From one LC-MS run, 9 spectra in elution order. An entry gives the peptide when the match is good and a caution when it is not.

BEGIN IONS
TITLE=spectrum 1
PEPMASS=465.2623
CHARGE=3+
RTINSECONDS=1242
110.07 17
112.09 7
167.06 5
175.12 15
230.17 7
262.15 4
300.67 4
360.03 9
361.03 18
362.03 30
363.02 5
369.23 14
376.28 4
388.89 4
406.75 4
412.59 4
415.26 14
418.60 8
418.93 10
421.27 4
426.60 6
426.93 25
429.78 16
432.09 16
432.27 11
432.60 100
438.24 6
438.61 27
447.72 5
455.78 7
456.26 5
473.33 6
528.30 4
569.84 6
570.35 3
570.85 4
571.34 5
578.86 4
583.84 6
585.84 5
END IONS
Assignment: (tmt)-RK(tmt)DS(ph)PPR 0.98
Mods: a TMT 6/10/11-plex tag on the N-terminus, a TMT 6/10/11-plex tag on K2 and phosphorylation on S4
Elemental formula: C51[13C]8H103N16[15N]2O18P
Error: +0.4 ppm
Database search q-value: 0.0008
Order not shown by the fragments: R1-D3
Fragment ions:
- 112.09: imm R-NH3
- 175.12: y1+
- 230.17: cleaved tag
- 369.23: y3+
- 421.27: b3-NH3++
- 429.78: b3++
- 432.60: precursor-H3PO4+++
- 438.24: y4-H3PO4+
- 455.78: y6-H3PO4++

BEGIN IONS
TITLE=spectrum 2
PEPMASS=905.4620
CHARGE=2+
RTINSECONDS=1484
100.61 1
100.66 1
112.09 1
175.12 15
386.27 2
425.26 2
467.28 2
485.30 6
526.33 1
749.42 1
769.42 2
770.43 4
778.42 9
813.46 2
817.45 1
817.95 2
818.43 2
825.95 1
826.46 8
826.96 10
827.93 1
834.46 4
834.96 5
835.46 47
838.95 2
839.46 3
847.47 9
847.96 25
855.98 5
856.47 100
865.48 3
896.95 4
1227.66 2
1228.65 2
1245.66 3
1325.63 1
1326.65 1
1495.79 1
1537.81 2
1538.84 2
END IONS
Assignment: (tmt)-RAS(ph)LQTTEEPGRR 0.40; or (tmt)-RASLQTT(ph)EEPGRR 0.25; or (tmt)-RASLQT(ph)TEEPGRR 0.25
Positional isomers that this scan does not fully resolve.
Fragment ions (top candidate):
- 112.09: imm R-NH3
- 175.12: y1+
- 386.27: b1+
- 467.28: y4-H2O+
- 485.30: y4+
- 526.33: b3-H3PO4+
- 769.42: b12-H3PO4++
- 856.47: precursor-H3PO4++
- 896.95: precursor-NH3++
- 1227.66: b9-H3PO4+
- 1325.63: b9+
- 1537.81: b12-H3PO4+

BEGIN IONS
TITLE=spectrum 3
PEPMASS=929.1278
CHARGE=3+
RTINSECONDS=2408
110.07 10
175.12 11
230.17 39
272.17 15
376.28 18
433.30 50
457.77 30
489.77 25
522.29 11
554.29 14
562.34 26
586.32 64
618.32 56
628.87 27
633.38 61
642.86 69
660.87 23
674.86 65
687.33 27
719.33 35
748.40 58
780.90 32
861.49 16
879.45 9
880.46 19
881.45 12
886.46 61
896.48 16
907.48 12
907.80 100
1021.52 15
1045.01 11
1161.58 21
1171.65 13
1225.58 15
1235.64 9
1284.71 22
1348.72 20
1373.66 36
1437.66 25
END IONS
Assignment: (tmt)-M(ox)EK(tmt)DEQIPDGM(ox)C(cam)IDAEGK(tmt) 0.99
Mods: a TMT 6/10/11-plex tag on the N-terminus, oxidation on M1, a TMT 6/10/11-plex tag on K3, oxidation on M11, carbamidomethylation on C12 and a TMT 6/10/11-plex tag on K18
Elemental formula: C107[13C]12H196N25[15N]3O41S3
Error: +1.0 ppm
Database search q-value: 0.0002
Order not shown by the fragments: M1-D4, P8-D9, G10-M11
Fragment ions:
- 230.17: cleaved tag
- 376.28: y1+
- 433.30: y2+
- 489.77: b4++
- 554.29: b5++
- 562.34: y3+
- 618.32: b6++
- 633.38: y4+
- 674.86: b7++
- 687.33: y11-CH4SO++
- 719.33: y11++
- 748.40: y5+
- 780.90: b9++
- 861.49: y6+
- 907.80: precursor-CH4SO+++
- 1021.52: y7+
- 1161.58: y9-CH4SO+
- 1225.58: y9+
- 1235.64: b6+
- 1284.71: b7-CH4SO+
- 1348.72: b7+
- 1373.66: y11-CH4SO+
- 1437.66: y11+

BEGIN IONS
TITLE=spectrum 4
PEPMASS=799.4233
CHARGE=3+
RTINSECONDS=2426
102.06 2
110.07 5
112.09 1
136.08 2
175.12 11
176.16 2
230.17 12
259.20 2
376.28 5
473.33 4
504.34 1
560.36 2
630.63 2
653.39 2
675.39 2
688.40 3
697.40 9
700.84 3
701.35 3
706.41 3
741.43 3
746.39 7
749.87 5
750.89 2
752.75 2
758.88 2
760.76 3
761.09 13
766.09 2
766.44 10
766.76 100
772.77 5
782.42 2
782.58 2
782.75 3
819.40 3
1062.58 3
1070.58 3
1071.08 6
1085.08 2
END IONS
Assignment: (tmt)-NK(tmt)VPSRES(ph)VLGNC(cam)LER 0.35; or (tmt)-NK(tmt)VPS(ph)RESVLGNC(cam)LER 0.25
Positional isomers that this scan does not fully resolve.
Fragment ions (top candidate):
- 102.06: imm E
- 112.09: imm R-NH3
- 175.12: y1+
- 230.17: cleaved tag
- 701.35: y12-H3PO4++
- 749.87: y13-H3PO4++
- 766.76: precursor-H3PO4+++
- 1062.58: b15-H3PO4++

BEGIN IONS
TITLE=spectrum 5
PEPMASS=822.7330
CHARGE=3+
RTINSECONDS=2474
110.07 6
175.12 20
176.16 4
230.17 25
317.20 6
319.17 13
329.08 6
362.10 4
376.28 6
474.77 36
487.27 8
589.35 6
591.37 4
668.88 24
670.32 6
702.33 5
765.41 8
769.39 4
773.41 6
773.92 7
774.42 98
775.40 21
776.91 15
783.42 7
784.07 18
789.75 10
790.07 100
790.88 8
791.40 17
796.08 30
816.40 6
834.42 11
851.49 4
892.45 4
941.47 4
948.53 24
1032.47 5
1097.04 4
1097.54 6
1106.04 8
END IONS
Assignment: (tmt)-STS(ph)VDDTDK(tmt)SSSEAIMVR 0.60; or (tmt)-ST(ph)SVDDTDK(tmt)SSSEAIMVR 0.25
Positional isomers that this scan does not fully resolve.
Fragment ions (top candidate):
- 175.12: y1+
- 230.17: cleaved tag
- 317.20: b1+
- 487.27: b3-H3PO4+
- 589.35: y5+
- 668.88: y10++
- 776.91: y12++
- 790.07: precursor-H3PO4+++
- 816.40: b6-H3PO4+
- 834.42: y13++
- 941.47: y15++
- 1032.47: b8-H3PO4+

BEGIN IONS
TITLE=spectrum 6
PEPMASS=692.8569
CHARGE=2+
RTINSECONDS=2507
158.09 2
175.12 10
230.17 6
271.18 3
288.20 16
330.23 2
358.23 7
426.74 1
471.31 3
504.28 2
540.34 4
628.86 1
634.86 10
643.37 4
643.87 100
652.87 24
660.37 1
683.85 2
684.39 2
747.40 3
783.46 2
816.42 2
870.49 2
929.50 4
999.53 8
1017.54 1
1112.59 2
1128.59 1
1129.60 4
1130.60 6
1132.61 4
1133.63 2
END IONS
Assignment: (tmt)-QLS(ph)SGVSEIR 0.98
Mods: a TMT 6/10/11-plex tag on the N-terminus and phosphorylation on S3
Elemental formula: C52[13C]4H99N15[15N]O22P
Error: +2.2 ppm
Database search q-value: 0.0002
Order not shown by the fragments: G5-V6, S7-E8
Fragment ions:
- 158.09: y1-NH3+
- 175.12: y1+
- 230.17: cleaved tag
- 271.18: y2-NH3+
- 288.20: y2+
- 330.23: a1+
- 358.23: b1+
- 471.31: b2+
- 504.28: y4+
- 540.34: b3-H3PO4+
- 643.87: precursor-H3PO4++
- 660.37: y6+
- 683.85: precursor-H2O++
- 684.39: b5-H3PO4+
- 747.40: y7+
- 783.46: b6-H3PO4+
- 816.42: y8-H3PO4+
- 870.49: b7-H3PO4+
- 929.50: y9-H3PO4+
- 999.53: b8-H3PO4+

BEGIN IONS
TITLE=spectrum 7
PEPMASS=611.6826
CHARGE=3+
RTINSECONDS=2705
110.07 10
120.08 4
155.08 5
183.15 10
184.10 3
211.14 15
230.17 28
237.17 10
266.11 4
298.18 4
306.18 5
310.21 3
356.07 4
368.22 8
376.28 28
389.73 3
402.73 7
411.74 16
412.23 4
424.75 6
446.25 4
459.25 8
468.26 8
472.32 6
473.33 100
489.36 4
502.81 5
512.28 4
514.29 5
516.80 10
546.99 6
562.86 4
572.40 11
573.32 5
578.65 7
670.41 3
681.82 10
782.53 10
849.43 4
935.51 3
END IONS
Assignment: (ac)-ATSPQK(tmt)S(ph)PLVPK(tmt) 0.60; or (ac)-ATS(ph)PQK(tmt)SPLVPK(tmt) 0.30
Positional isomers that this scan does not fully resolve.
Fragment ions (top candidate):
- 183.15: PL-CO internal
- 211.14: PL internal
- 230.17: cleaved tag
- 237.17: y2++
- 310.21: PLV internal
- 376.28: y1+
- 473.33: y2+
- 572.40: y3+
- 670.41: SPQK(tmt) internal
- 782.53: y5+

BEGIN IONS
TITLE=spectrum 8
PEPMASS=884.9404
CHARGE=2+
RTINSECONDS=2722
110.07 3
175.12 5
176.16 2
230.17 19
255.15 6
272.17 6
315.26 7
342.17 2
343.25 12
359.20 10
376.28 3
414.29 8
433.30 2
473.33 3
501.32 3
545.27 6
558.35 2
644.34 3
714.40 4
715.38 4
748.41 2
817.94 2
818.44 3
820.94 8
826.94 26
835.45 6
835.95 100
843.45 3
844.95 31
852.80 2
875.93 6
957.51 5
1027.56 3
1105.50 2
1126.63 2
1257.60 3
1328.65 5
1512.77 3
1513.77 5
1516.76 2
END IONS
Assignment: (tmt)-LASGSS(ph)ELAVGESPR 0.55; or (tmt)-LASGS(ph)SELAVGESPR 0.40
Positional isomers that this scan does not fully resolve.
Fragment ions (top candidate):
- 230.17: cleaved tag
- 255.15: y2-NH3+
- 272.17: y2+
- 315.26: a1+
- 342.17: y3-NH3+
- 343.25: b1+
- 359.20: y3+
- 414.29: b2+
- 473.33: a3+
- 501.32: b3+
- 545.27: y5+
- 558.35: b4+
- 644.34: y6+
- 714.40: b6-H3PO4+
- 715.38: y7+
- 835.95: precursor-H3PO4++
- 843.45: b7-H3PO4+
- 875.93: precursor-H2O++
- 957.51: y9+
- 1027.56: b9-H3PO4+
- 1126.63: b10-H3PO4+
- 1257.60: y13-H3PO4+
- 1328.65: y14-H3PO4+

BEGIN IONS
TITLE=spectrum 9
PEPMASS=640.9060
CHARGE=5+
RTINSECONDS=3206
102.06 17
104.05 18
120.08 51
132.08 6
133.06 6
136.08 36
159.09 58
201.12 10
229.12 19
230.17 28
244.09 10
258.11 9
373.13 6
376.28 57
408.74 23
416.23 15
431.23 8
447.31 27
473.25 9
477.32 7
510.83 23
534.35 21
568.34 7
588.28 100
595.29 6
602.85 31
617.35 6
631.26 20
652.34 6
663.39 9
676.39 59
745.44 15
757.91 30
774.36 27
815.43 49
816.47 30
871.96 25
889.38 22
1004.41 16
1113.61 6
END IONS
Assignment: (tmt)-ADGDWDDQEVLDYFS(ph)DK(tmt)ESAK(tmt) 0.99
Mods: a TMT 6/10/11-plex tag on the N-terminus, phosphorylation on S15, a TMT 6/10/11-plex tag on K17 and a TMT 6/10/11-plex tag on K21
Elemental formula: C129[13C]12H210N28[15N]3O51P
Error: +2.9 ppm
Order not shown by the fragments: A1-D2, Q8-S15
Fragment ions:
- 102.06: imm E
- 120.08: imm F
- 136.08: imm Y
- 159.09: imm W
- 201.12: EV-CO internal
- 229.12: EV internal
- 230.17: cleaved tag
- 244.09: DQ internal
- 258.11: QE internal
- 373.13: DQE internal
- 376.28: y1+
- 416.23: b2+
- 447.31: y2+
- 473.25: b3+
- 510.83: y5++
- 534.35: y3+
- 568.34: y6++
- 588.28: b4+
- 602.85: y7-H3PO4++
- 663.39: y4+
- 676.39: y8-H3PO4++
- 757.91: y9-H3PO4++
- 774.36: b5+
- 815.43: y10-H3PO4++
- 871.96: y11-H3PO4++
- 889.38: b6+
- 1004.41: b7+

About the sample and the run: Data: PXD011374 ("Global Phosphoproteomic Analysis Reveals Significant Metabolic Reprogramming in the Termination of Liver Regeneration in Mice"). The analysed material came from Mus musculus. Liver lysed in 8 M urea, reduced, alkylated and trypsin-digested. Peptides TMT-labelled and pooled, fractionated by high-pH reverse-phase HPLC into 12 fractions, IMAC phosphopeptide enrichment, then LC-MS/MS on a Q Exactive Plus. The sample: material: liver; extract: phosphopeptides (IMAC enrichment). Proteolytic enzyme: trypsin. MS instrument: Q Exactive Plus | fragmentation: HCD.